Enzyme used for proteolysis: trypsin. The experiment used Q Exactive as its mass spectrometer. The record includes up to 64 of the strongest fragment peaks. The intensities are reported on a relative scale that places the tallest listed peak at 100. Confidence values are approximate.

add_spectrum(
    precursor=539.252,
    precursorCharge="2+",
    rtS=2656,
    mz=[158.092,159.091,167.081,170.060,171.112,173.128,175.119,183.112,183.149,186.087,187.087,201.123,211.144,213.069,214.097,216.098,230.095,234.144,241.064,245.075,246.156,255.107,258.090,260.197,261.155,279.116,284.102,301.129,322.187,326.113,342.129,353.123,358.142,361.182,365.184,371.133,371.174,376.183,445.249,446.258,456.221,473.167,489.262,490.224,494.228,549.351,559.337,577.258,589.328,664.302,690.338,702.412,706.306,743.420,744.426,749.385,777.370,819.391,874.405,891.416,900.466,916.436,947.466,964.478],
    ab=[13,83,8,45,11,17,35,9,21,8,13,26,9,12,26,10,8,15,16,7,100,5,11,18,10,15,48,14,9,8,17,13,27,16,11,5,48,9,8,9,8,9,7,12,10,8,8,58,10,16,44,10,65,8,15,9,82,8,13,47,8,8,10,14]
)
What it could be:
* WNSLSDEAR (prob. 95%)
Calculated mass: 1076.4887 Da
Explained intensity: 47%
Bonds covered: 7 of 8
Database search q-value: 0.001
Stretches of unproven order: D6-E7
Annotated peaks: y1-NH3 = 158.092; imm W = 159.091; internal SL-CO = 173.128; y1 = 175.119; internal SL-H2O = 183.112; internal SL = 201.123; internal DE = 245.075; y2 = 246.156; b2-NH3 = 284.102; b2 = 301.129; b3-NH3 = 371.133; y4 = 490.224; y5 = 577.258; y6 = 690.338; y7 = 777.370; y8 = 891.416